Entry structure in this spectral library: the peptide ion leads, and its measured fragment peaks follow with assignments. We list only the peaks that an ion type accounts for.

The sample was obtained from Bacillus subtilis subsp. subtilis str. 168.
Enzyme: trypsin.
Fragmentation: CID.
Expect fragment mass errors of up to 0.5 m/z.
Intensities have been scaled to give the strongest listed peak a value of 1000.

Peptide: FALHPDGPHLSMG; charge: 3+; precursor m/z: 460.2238
191.12 130 a2
207.16 49 y2
219.03 132 b2
314.15 817 b3-H2O
391.73 514 b11 3+
398.24 64 y8-H2O 2+
435.30 129 b12 3+
441.21 45 a4
446.88 60 y9-H2O 2+
469.21 65 b4
486.94 120 b9 2+
543.48 190 b10 2+
572.06 68 y11-H2O 2+
578.02 247 b11-H2O 2+
580.99 1000 y11 2+
586.82 488 b11 2+
616.51 332 y12 2+
643.50 531 b12-H2O 2+
652.54 597 b12 2+
698.49 50 y7
910.48 63 y9
Probability: 0.99

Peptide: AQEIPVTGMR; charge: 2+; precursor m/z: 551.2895
183.10 43 b2-NH3
200.06 81 b2
312.23 12 b3-NH3
329.14 151 b3
363.33 25 y3
414.28 55 a4
425.26 53 b4-NH3
442.26 340 b4
464.27 33 y4
541.99 737 parent-H2O 2+
638.44 20 b6
660.43 1000 y6
661.40 16 y6 13C
739.45 23 b7
773.53 191 y7
902.56 353 y8
Probability: 0.99